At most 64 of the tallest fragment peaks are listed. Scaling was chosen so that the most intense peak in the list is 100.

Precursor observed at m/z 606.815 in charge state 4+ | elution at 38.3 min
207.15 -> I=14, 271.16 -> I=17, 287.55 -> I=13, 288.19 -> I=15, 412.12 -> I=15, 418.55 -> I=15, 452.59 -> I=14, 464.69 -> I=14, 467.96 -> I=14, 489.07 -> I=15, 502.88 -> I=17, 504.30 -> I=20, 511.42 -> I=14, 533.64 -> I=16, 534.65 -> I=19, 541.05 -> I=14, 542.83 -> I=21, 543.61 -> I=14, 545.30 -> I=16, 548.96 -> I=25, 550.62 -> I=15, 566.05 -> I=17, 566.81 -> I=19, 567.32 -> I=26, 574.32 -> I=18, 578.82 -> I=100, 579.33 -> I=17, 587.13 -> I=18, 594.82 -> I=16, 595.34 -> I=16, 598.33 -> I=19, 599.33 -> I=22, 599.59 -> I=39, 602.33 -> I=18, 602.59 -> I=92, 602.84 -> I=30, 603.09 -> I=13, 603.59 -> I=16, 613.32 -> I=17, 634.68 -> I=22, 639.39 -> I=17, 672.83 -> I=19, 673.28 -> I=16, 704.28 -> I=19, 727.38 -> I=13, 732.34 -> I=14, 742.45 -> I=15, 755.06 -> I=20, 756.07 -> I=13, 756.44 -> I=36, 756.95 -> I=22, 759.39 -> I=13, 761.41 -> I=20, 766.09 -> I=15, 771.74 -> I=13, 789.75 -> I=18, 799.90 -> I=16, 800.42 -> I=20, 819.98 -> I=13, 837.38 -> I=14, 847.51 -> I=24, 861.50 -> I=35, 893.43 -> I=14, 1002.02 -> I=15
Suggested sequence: not identified
Observed mass: 2423.231 Da

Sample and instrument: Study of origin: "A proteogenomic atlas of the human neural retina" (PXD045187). The sample material stems from Homo sapiens. Recorded for this sample: material: neural retina; clinical group: healthy (no visual impairment). enzyme=chymotrypsin. Instrument = timsTOF Pro 2. Expect fragment mass errors of up to 0.5 m/z.